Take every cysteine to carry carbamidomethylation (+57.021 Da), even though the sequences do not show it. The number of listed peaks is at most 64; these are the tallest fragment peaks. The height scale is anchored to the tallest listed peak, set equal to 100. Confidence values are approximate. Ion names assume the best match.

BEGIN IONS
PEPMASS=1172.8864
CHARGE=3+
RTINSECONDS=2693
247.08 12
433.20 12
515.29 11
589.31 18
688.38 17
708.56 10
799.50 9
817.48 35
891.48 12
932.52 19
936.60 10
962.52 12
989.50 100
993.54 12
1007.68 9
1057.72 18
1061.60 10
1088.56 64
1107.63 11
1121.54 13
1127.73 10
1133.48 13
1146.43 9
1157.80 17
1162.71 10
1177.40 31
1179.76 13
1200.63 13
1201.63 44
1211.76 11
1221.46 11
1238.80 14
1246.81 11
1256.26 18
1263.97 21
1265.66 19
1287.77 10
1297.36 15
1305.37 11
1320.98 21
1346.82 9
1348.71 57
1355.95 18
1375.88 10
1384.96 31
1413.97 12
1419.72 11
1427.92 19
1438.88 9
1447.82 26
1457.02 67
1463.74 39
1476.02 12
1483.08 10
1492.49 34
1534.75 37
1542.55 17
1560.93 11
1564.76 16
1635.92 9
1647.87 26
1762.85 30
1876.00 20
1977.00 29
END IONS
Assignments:
589.31,y5
688.38,y6
817.48,y7
932.52,y8
989.50,y9
1088.56,y10
1201.63,y11
1348.71,y12
1463.74,y13
1534.75,y14
1647.87,y15
1762.85,y16
1876.00,y17
1977.00,y18
1057.72,y19(2+)
1121.54,y21(2+)
1320.98,y25(2+)
1384.96,y27(2+)
1457.02,y29(2+)
1492.49,y30(2+)
1635.92,y33(2+)
247.08,b2
433.20,b4
515.29,y4-17
799.50,y7-18
1375.88,y27-18(2+)
1447.82,y29-18(2+)
Possible peptides:
1. MDADTAGSGALGDLGAHTLDLADFLVGDEVGEIDR, probability 99%
Mods: none; Elemental formula: C148H234N40O57S; Theoretical neutral mass: 3515.6362 Da; Matched intensity: 62%; Bond coverage: 22 of 34; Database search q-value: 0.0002; Measured neutral mass: 3515.637 Da

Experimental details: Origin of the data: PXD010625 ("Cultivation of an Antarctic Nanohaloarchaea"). Recorded for this sample: run type: fraction series; organism: Candidatus Nanohaloarchaeum antarcticus with Halorubrum lacusprofundi (enrichment co-culture); material: cells (whole cell protein extract); extract: SDS-PAGE gel slice, in-gel trypsin digest; fraction: gel slice below 52 kDa. Digestion: trypsin. MS/MS acquired on Orbitrap Fusion Lumos. Expect fragment mass errors of up to 0.5 m/z.